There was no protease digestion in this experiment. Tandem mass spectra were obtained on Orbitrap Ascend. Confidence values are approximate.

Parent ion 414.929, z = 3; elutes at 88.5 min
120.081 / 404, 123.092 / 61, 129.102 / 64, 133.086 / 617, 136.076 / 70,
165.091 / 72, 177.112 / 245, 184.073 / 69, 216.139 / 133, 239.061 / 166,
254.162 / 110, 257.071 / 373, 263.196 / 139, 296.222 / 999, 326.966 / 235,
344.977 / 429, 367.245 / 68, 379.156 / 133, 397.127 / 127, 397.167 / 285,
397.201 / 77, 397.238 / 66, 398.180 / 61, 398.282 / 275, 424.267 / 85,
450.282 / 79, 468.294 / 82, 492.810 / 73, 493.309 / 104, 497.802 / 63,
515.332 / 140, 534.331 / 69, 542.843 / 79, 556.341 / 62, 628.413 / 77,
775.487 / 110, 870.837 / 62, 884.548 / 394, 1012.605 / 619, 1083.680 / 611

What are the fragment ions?
y4 515.332
y5 628.413
y6 775.487
b2 254.162
b3 367.245
b4 468.294
b7 884.548
b8 1012.605
b9²⁺ 556.341
b4-H2O 450.282
b8-H2O²⁺ 497.802
Imm-F 120.081

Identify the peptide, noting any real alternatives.
RPITFLRQVL
Match probability: 99%

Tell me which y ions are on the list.
y4, y5 and y6.